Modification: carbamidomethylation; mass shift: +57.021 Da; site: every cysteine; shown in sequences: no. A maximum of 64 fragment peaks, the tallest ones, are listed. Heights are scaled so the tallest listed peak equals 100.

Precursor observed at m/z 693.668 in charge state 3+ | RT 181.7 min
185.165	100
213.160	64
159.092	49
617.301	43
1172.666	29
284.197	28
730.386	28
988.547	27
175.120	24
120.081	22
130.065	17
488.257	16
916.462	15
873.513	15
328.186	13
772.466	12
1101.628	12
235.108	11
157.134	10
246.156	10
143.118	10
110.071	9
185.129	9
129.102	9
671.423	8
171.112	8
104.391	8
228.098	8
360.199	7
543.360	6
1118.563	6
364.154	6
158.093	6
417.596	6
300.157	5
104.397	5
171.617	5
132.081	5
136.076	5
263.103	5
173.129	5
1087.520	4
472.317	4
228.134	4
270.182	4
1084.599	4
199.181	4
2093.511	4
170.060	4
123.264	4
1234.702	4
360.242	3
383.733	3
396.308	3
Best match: IVDFTGSSANGNWLEQNAR
Match confidence: very strong, 99%
Chemical formula: C89H135N27O31
Matched intensity: 57%
Bonds covered: 10 of 18
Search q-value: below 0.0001
Organism: Bordetella bronchiseptica
Residues whose order the peaks leave open: I1-V2, F4-N10, G11-N12
Peak assignments:
imm F: 120.08
y1-NH3: 158.09
imm W: 159.09
y1: 175.12
a2: 185.17
b2: 213.16
int. DF-CO: 235.11
y2: 246.16
int. DF: 263.10
b3: 328.19
y3: 360.20
y4: 488.26
y5: 617.30
y6: 730.39
y7: 916.46
y9: 1087.52
Further peaks fit a co-eluting peptide: IVALDTTQALLAR [z=2] - b3 284.20, y5 543.36, y6 671.42, y7 772.47, y8 873.51, y9 988.55, y10 1101.63, y11 1172.67

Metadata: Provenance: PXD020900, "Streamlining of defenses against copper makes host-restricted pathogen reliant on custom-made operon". Sample from Bordetella bronchiseptica. Experimental condition: material: cells; medium: Stainer-Scholte medium. Protease used: trypsin. Data were collected on Q Exactive.